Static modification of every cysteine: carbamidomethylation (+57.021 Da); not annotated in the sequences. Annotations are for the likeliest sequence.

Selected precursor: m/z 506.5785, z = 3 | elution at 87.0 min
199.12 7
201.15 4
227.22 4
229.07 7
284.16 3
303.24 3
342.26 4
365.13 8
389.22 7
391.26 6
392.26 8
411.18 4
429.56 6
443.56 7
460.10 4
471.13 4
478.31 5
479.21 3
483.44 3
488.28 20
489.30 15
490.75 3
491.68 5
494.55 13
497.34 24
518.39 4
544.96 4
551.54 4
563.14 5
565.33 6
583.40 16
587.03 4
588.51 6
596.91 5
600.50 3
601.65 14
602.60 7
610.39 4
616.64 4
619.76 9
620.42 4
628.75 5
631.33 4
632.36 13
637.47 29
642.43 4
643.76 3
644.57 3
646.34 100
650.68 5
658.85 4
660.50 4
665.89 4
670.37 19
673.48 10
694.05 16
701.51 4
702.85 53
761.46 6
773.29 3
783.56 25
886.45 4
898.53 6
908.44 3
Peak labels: y3 = 389.22 | y4 = 518.39 | y5 = 632.36 | y6 = 761.46 | y7 = 908.44 | y10(2+) = 646.34 | y11(2+) = 702.85 | b2 = 227.22 | b3 = 342.26 | b5 = 610.39 | b7 = 886.45 | y10-H2O(2+) = 637.47 | y11-H2O(2+) = 694.05 | b11-H2O(2+) = 673.48
Sequence: LLDHMFENEAYK[Label:13C(6)15N(2)] (confident, 99%)
PTMs: a heavy SILAC label on K12 | Chemical formula: C62[13C]6H100N14[15N]2O21S | Calculated mass: 1516.7112 Da | Mass error: +1.6 ppm | Backbone bonds with an ion: 8 of 11 | Species: Staphylococcus aureus

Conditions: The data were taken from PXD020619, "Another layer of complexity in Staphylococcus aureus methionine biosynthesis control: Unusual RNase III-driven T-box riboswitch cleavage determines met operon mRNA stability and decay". The sample was taken from Staphylococcus aureus subsp. aureus str. Newman. The digesting enzyme was trypsin. MS/MS fragmentation: CID. The fragment scans are low resolution (about ±0.5 m/z).